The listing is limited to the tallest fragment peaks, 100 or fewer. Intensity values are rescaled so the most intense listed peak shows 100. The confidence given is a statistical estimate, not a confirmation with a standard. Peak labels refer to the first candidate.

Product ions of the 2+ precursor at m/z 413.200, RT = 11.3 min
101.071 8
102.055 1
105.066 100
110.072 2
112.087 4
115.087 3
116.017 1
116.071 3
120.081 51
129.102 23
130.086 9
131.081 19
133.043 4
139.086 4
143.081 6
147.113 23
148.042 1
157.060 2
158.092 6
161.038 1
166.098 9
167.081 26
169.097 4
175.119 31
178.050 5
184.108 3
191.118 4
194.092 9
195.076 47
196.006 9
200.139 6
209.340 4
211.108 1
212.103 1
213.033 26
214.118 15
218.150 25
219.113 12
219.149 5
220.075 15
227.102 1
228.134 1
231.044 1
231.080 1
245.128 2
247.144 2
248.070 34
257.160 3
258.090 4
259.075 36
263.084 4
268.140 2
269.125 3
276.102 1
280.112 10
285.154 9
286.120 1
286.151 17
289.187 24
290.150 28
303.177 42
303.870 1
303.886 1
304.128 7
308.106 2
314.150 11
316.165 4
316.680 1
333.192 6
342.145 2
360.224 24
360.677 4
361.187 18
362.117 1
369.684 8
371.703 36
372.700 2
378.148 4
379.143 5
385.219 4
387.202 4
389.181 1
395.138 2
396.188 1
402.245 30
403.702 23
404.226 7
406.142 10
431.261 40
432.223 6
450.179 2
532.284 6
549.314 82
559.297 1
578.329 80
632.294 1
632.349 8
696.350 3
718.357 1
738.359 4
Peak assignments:
m/z 147.11: y1
m/z 218.15: y2
m/z 289.19: y3
m/z 360.22: y4
m/z 431.26: y5
m/z 578.33: y6
m/z 738.36: y7
m/z 369.68: y7 2+
m/z 248.07: b2
m/z 395.14: b3
m/z 129.10: y1-H2O
m/z 130.09: y1-NH3
m/z 200.14: y2-H2O
m/z 220.08: a2
m/z 214.12: internal AAA
m/z 285.15: internal AAAA
m/z 290.15: internal FAA
m/z 361.19: internal FAAA
m/z 379.14: internal C(cam)FA
m/z 450.18: internal C(cam)FAA
m/z 120.08: imm(F)
m/z 133.04: imm(C(cam))
Best match: SC(cam)FAAAAK
Probability: 99%
Modifications: carbamidomethylation on C2
Monoisotopic mass: 824.3851 Da
Cleavages seen: 7 of 7
Taxon: Homo sapiens
Neutral mass: 824.385 Da

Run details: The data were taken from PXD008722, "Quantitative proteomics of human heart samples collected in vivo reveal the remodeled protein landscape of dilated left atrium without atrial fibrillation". The biological material was derived from Homo sapiens. Experimental condition: material: right atrium biopsy; clinical group: mitral valve regurgitation; fraction: 7. Proteolytic enzyme: trypsin. MS instrument: Q Exactive | fragmentation: HCD.